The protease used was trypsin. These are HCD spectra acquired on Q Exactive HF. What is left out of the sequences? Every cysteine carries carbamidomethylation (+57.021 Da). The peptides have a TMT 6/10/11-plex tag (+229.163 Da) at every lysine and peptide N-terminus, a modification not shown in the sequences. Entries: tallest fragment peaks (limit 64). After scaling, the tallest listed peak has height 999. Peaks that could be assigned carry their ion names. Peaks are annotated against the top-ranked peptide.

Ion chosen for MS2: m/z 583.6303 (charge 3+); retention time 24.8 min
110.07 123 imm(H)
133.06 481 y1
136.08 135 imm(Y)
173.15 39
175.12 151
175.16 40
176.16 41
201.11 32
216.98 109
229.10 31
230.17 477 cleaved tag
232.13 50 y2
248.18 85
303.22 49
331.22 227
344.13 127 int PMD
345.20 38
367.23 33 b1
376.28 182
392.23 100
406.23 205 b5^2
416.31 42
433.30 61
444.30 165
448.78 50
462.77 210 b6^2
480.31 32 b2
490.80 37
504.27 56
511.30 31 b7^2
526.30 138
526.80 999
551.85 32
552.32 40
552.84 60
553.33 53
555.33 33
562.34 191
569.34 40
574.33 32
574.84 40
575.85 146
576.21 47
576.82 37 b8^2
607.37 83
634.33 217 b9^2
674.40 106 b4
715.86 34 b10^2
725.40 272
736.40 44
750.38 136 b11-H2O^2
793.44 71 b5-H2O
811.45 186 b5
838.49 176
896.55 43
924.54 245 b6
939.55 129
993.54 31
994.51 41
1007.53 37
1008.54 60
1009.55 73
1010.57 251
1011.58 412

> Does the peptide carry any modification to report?
None.

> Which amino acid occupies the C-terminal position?
Asparagine, i.e. N.

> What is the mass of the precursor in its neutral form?
Result 1747.869 Da; calc: (m/z − 1.00728) × 3.

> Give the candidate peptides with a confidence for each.
HIGHHLPMDYSVN
Est. probability: 0.99

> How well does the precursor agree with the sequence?
Calculated m/z 583.6295 implies an error of +1.3 ppm.

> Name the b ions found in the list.
b1, b2, b4, b5, b6, b7, b8, b9 and b10.